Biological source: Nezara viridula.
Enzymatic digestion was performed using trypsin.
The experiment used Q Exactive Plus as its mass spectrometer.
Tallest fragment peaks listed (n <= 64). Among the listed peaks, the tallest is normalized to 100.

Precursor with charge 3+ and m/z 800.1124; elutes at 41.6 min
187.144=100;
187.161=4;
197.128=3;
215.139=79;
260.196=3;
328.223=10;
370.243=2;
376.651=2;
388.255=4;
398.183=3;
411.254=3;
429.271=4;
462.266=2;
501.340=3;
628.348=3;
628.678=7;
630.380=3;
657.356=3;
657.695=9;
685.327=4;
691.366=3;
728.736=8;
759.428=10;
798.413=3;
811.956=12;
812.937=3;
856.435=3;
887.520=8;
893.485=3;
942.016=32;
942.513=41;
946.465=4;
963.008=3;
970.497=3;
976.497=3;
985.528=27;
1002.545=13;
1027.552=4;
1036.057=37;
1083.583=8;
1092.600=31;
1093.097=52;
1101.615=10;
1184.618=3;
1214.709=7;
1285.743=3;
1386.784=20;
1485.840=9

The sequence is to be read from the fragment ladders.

The precursor at m/z 800.1124 with charge 3+ has a neutral mass of 2397.315 Da.

Starting from water plus a proton (19.018), the y series reads from the C-terminus:
y2 260.196: +241.178 = a mass that would fit K + L/I
y3 388.255: +128.059 = Q
y4 501.340: +113.085 = L/I
y5 630.380: +129.040 = E
y6 759.428: +129.048 = E
y7 887.520: +128.092 = K
y8 1002.545: +115.025 = D
y9 1101.615: +99.070 = V
y10 1214.709: +113.094 = L/I
y11 1285.743: +71.034 = A
y12 1386.784: +101.041 = T
y13 1485.840: +99.056 = V
Taking the last y ion from MH+ leaves 912.48 = a gap (residues unknown)

From the N-terminus, the b series, with one proton (1.007) as its origin:
b2 215.139: +214.132 = a mass that would fit L/I + T
b3 328.223: +113.084 = L/I
b4 429.271: +101.048 = T
b? 1184.618: +755.347 = a gap (residues unknown)

The complement of y 1485.840 lies 484.22 from b 429.271: a gap (residues unknown)

Reading, N- to C-terminus: [gap 214.132]LT[gap 484.22]VTALVDKEELQ[gap 241.178] (unresolved stretches are given as masses). Any L could be I.

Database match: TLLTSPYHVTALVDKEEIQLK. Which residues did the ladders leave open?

The gap of 214.132 is TL, calculated 214.132.
The gap of 484.22 is SPYH, calculated 484.207.
The gap of 241.178 is LK, calculated 241.179.
Peptide mass: 2397.316 Da (calculated).

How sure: 0.99
Ions assigned: 187.144 a2, 215.139 b2, 1093.097 y19++ M+1, 942.513 y16++ M+1, 1036.057 y18++, 942.016 y16++, 1092.600 y19++, 985.528 y17++, 1386.784 y12, 1002.545 y8, 811.956 y14++, 328.223 b3, 759.428 y6, 1101.615 y9, 1485.840 y13, 728.736 y19+++, 887.520 y7, 1214.709 y10, 1027.552 y18-NH3++, 429.271 b4, 388.255 y3, 197.128 b2-H2O, 630.380 y5, 260.196 y2, 1184.618 b11, 501.340 y4, 398.183 int. PYH, 893.485 y15++, 1285.743 y11, 370.243 y3-H2O